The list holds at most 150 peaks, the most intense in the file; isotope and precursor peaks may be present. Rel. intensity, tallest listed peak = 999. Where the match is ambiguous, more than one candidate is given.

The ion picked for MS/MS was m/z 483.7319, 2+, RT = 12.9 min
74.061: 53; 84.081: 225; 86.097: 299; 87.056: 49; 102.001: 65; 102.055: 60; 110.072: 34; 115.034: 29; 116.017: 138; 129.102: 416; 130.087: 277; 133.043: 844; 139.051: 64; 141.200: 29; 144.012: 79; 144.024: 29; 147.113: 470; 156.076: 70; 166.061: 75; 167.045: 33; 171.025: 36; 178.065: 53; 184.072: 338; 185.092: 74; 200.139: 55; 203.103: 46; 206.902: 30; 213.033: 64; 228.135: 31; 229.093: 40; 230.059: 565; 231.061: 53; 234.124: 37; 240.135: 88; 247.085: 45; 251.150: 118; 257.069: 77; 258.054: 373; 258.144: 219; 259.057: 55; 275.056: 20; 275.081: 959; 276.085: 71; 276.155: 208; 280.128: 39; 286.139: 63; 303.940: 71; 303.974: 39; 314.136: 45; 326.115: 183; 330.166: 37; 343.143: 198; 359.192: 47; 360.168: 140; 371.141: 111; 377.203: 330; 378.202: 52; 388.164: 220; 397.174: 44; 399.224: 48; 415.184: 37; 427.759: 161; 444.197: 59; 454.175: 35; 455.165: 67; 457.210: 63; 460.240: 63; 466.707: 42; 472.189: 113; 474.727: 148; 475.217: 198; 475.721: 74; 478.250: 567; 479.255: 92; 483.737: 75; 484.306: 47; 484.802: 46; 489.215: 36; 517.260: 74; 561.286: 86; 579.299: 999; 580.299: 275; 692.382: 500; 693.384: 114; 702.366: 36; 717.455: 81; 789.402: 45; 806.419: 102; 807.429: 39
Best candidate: C(+57.02)NITTTEK, probability 99%
Molecular formula: C38H67N11O16S
Calculated monoisotopic mass: 965.4488 Da
Precursor mass error: +0.5 ppm
Matched intensity: 72%
Bonds covered: 7 of 7
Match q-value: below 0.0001
Protein match: Titin (Ttn, A2ASS6)
Protein positions: 8802-8809
Observed mass: 965.449 Da
Stretches of unproven order: none
What each peak is: 74.061 imm(T); 84.081 imm(K-17); 86.097 imm(L/I); 87.056 imm(N); 102.055 imm(E); 129.102 y1-18; 130.087 y1-17; 133.043 a1; 147.113 y1; 185.092 int. TT-18; 200.139 int. NI-28; 203.103 int. TT; 228.135 int. NI; 247.085 a2; 257.069 b2-18; 258.054 b2-17; 258.144 y2-18; 259.057 b2-17+i; 275.081 b2; 276.085 b2+i; 276.155 y2; 359.192 y3-18; 360.168 a3; 371.141 b3-17; 377.203 y3; 378.202 y3+i; 388.164 b3; 460.240 y4-18; 472.189 b4-17; 474.727 parent-18^2; 475.217 parent-17^2; 475.721 parent-17^2+i; 478.250 y4; 479.255 y4+i; 489.215 b4; 561.286 y5-18; 579.299 y5; 580.299 y5+i; 692.382 y6; 693.384 y6+i; 789.402 y7-17; 806.419 y7; 807.429 y7+i

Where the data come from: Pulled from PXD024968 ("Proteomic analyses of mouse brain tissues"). The sample was prepared from Mus musculus. Digestion enzyme: trypsin. Run on Q Exactive HF, fragmented with HCD.